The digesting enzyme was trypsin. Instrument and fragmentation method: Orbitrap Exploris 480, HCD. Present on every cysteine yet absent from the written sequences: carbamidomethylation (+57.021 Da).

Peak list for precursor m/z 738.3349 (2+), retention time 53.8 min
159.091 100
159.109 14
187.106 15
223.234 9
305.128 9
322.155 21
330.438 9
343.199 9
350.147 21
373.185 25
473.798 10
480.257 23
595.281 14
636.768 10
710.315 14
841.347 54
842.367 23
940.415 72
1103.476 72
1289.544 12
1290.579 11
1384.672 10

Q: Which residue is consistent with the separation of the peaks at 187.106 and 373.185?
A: The two peaks differ by 186.079; this matches tryptophan (W), residue mass 186.079.

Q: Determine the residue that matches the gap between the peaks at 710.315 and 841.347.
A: The distance between the peaks is 131.032, which fits the residue mass of methionine (M), 131.040.

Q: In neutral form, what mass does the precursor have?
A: Take the m/z, subtract 1.00728, multiply what remains by 2, and you get 1474.655 Da.

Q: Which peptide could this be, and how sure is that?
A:
- SVWYVMDDFGTR, 99%

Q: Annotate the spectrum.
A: 159.091 immonium W; 187.106 b2; 322.155 int(WY-CO); 350.147 int(WY); 373.185 b3; 480.257 y4; 595.281 y5; 636.768 y10-NH3++; 710.315 y6; 841.347 y7; 940.415 y8; 1103.476 y9; 1289.544 y10

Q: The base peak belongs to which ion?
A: That's immonium W at m/z 159.091, in other words the immonium ion of tryptophan.

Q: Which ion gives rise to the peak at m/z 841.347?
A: At m/z 841.347 the ion is y7, which denotes the last 7 residues (MDDFGTR), charge 1+.

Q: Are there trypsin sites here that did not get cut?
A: Zero missed sites.

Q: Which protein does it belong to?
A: Tubulin--tyrosine ligase-like protein 12 (ttll-12, Q09512), residues 202 to 213.